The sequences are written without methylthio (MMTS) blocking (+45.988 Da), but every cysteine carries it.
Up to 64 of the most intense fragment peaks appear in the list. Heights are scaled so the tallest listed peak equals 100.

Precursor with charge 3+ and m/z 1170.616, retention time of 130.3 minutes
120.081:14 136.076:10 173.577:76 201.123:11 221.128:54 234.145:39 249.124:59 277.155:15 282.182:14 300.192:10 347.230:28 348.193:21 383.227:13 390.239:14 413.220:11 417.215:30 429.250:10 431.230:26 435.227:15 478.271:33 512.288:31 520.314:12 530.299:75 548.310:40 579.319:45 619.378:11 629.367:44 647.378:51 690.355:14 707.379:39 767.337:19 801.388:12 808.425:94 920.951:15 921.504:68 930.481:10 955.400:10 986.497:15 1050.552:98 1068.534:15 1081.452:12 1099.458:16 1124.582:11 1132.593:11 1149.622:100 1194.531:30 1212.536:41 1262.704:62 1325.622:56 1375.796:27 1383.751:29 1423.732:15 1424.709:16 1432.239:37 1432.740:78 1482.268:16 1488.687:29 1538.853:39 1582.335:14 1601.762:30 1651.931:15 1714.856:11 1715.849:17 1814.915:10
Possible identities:
  TFVSLVPTSAHTGDGMGSLIYLLVELTQTMLSK, probability 99%
PTMs: none | Calculated mass: 3508.8197 Da | Intensity explained: 73% | Backbone bonds with an ion: 19 of 32 | From protein: Eukaryotic translation initiation factor 5B (Eif5b, Q05D44) | Residues: 812-844 | Taxon: Mus musculus | Neutral mass: 3508.826 Da | Order not fixed by the main ion series: T1-F2, P7-M16, G17-L19, S32-K33
What each peak is: 234.145: y2, 347.230: y3, 478.271: y4, 579.319: y5, 707.379: y6, 808.425: y7, 921.504: y8, 1050.552: y9, 1149.622: y10, 1262.704: y11, 1375.796: y12, 1538.853: y13, 1651.931: y14, 1432.239: y27 2+, 249.124: b2, 348.193: b3, 435.227: b4, 548.310: b5, 647.378: b6, 1601.762: b16, 801.388: b16 2+, 986.497: b20 2+, 1124.582: b22 2+, 690.355: y6-NH3, 1132.593: y10-NH3, 1423.732: y27-NH3 2+, 417.215: b4-H2O, 530.299: b5-H2O, 629.367: b6-H2O, 920.951: b19-H2O 2+, 221.128: a2, 520.314: a5, 201.123: internal-SL, 277.155: internal-IY, 282.182: internal-VSL-H2O, 300.192: internal-VSL, 390.239: internal-LIY, 120.081: F immonium, 136.076: Y immonium, 1432.740: y27 2+ M+1

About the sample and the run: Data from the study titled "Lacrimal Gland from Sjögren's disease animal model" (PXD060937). The sample under study is from Mus musculus. Sample details: material: lacrimal gland; strain: BALB/c; health: healthy control; time: 38 weeks of age; extract: urea lysate, S-Trap tryptic digest. The sample was digested using trypsin. Note that the data were acquired on Orbitrap Fusion ETD with HCD fragmentation.